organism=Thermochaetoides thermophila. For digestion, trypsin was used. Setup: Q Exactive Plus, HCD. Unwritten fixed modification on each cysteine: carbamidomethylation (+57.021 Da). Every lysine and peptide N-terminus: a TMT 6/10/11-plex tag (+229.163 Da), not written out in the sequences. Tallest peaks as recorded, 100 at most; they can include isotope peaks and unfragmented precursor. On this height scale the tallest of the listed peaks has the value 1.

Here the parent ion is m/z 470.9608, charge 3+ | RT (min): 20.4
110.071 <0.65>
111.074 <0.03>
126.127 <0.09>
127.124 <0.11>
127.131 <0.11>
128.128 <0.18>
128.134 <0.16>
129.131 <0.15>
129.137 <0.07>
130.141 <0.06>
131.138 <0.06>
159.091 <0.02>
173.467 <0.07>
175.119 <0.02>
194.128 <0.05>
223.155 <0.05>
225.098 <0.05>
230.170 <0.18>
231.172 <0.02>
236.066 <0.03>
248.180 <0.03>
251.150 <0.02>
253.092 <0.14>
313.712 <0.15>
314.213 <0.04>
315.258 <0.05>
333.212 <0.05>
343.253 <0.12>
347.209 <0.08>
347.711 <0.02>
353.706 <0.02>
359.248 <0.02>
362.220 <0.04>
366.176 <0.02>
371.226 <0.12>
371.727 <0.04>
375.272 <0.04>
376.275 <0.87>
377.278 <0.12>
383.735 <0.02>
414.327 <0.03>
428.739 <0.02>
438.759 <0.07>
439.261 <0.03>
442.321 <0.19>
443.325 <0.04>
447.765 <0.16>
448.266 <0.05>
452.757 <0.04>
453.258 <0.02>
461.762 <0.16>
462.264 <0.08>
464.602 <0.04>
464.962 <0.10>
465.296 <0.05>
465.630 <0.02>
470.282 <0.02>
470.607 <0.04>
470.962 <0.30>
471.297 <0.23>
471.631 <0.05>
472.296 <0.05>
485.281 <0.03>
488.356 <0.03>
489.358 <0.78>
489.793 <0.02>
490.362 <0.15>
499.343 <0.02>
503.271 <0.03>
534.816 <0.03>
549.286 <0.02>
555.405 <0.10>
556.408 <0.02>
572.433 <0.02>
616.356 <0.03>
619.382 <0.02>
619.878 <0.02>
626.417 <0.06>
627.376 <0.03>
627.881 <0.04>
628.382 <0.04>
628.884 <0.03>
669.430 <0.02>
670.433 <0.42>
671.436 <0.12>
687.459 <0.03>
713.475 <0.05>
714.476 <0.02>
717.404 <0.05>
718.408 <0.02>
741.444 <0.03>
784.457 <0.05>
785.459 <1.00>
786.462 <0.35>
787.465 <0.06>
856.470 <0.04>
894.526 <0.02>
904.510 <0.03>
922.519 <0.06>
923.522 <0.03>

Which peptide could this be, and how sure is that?
LVLDDHIK
Reliability: 0.99
Not ruled out: none close

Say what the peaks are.
mz,ion
376.275,y(1)
489.358,y(2)
626.417,y(3)
313.712,y(3)++
741.444,y(4)
371.226,y(4)++
856.470,y(5)
428.739,y(5)++
485.281,y(6)++
534.816,y(7)++
343.253,b(1)
442.321,b(2)
555.405,b(3)
670.433,b(4)
785.459,b(5)
922.519,b(6)
461.762,b(6)++
359.248,y(1)-NH3
362.220,y(4)-H2O++
904.510,b(6)-H2O
452.757,b(6)-H2O++
315.258,a(1)
414.327,a(2)
894.526,a(6)
464.962,parent-H2O+++
470.962,parent+++
223.155,HI-CO internal
225.098,DH-CO internal
251.150,HI internal
253.092,DH internal
366.176,DHI internal
110.071,Imm-H
230.170,intact tag
126.127,tag reporter
127.124,tag reporter
127.131,tag reporter
128.128,tag reporter
128.134,tag reporter
129.131,tag reporter
129.137,tag reporter
130.141,tag reporter
131.138,tag reporter
111.074,Imm-H isotope
231.172,intact tag isotope
314.213,y(3)++ isotope
371.727,y(4)++ isotope
377.278,y(1) isotope
443.325,b(2) isotope
453.258,b(6)-H2O++ isotope
462.264,b(6)++ isotope
465.296,parent-H2O+++ isotope
465.630,parent-H2O+++ 2nd isotope
471.297,parent+++ isotope
471.631,parent+++ 2nd isotope
490.362,y(2) isotope
556.408,b(3) isotope
671.436,b(4) isotope
786.462,b(5) isotope
787.465,b(5) 2nd isotope
923.522,b(6) isotope

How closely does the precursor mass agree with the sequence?
Referenced to the computed m/z of 470.9622, the error is -3.0 ppm.

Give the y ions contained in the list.
y1, y2, y3, y4, y5, y6 and y7.

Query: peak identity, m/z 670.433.
m/z 670.433 represents b(4), namely the first 4 residues (LVLD), charge 1+.

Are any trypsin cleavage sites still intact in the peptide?
Count: 0.